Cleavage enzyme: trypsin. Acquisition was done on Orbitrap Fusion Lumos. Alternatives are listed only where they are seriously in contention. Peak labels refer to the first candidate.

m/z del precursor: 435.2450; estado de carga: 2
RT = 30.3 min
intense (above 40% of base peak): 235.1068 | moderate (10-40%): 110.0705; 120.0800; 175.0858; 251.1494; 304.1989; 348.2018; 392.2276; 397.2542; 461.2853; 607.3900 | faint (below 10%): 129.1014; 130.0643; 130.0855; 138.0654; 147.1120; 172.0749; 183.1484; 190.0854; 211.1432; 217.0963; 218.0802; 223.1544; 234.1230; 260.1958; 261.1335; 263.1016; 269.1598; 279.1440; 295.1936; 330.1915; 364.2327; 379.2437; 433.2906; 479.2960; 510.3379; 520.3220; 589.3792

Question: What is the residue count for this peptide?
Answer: 7 residues in total.

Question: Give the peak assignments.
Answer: 147.1120 -> y1 | 260.1958 -> y2 | 397.2542 -> y3 | 510.3379 -> y4 | 607.3900 -> y5 | 304.1989 -> y5^2+ | 263.1016 -> b2 | 129.1014 -> y1-18 | 130.0855 -> y1-17 | 379.2437 -> y3-18 | 235.1068 -> a2 | 183.1484 -> internal PI-28 | 211.1432 -> internal PI | 223.1544 -> internal IH-28 | 251.1494 -> internal IH | 348.2018 -> internal PIH | 364.2327 -> internal IHI | 461.2853 -> internal PIHI | 110.0705 -> immonium H | 120.0800 -> immonium F

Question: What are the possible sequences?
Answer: DFPIHIK
Match confidence: 99%

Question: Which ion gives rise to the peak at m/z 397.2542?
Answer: m/z 397.2542: y3, the last 3 residues (HIK), charge 1+.

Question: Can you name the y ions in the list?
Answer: y1, y2, y3, y4 and y5.

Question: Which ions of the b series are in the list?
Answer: b2.